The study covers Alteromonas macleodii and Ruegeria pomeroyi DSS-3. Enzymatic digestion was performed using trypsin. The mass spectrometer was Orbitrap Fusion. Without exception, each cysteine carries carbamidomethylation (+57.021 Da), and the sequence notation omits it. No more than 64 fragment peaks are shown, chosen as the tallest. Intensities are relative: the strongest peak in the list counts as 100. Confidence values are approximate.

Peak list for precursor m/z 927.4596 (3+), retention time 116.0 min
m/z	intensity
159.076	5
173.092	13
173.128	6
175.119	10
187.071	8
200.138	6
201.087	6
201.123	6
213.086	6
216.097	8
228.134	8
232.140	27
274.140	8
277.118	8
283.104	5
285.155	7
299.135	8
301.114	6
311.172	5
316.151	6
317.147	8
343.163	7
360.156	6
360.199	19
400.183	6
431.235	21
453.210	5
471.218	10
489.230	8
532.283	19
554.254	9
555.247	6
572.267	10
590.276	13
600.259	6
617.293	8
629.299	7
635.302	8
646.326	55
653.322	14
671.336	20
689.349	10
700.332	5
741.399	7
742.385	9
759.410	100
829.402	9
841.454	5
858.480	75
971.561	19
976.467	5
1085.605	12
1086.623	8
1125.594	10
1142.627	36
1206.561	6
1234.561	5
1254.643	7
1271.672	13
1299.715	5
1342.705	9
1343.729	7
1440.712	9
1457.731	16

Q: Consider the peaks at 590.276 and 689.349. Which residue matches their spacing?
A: The peaks are 99.073 apart, matching valine (V) with residue mass 99.068.

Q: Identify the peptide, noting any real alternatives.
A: TATSQTVGTFETVDAEGNLVLNTAQGR
Probability correct: 99%

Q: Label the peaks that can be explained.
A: int GT (159.08) | b2 (173.09) | int TV-CO (173.13) | y1 (175.12) | int DA (187.07) | int NL-CO (200.14) | int AE (201.09) | int TV (201.12) | int SQ (216.10) | int NL (228.13) | y2 (232.14) | b3 (274.14) | int FE (277.12) | int EGN-H2O (283.10) | int GNL (285.16) | int TSQ-H2O (299.14) | int EGN (301.11) | int TVD (316.15) | int TSQ (317.15) | b4-H2O (343.16) | y3 (360.20) | y4 (431.24) | b5-H2O (471.22) | b5 (489.23) | y5 (532.28) | b6-H2O (572.27) | b6 (590.28) | y6-NH3 (629.30) | y6 (646.33) | b7-H2O (671.34) | b7 (689.35) | y7-H2O (741.40) | y7-NH3 (742.39) | y7 (759.41) | b9-H2O (829.40) | y8-NH3 (841.45) | y8 (858.48) | y9 (971.56) | b10-H2O (976.47) | y10 (1085.61) | y11-NH3 (1125.59) | y11 (1142.63) | b12-H2O (1206.56) | y12-NH3 (1254.64) | y12 (1271.67) | y13 (1342.71) | y14-NH3 (1440.71) | y14 (1457.73)

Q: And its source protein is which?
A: biotin--[biotin carboxyl-carrier protein] ligase (SPO2762, Q5LPT7, Ruegeria pomeroyi), residues 213 to 239.

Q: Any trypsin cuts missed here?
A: Count: 0.

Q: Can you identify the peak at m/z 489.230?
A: Peak at m/z 489.230, assigned b5: the first 5 residues (TATSQ), charge 1+.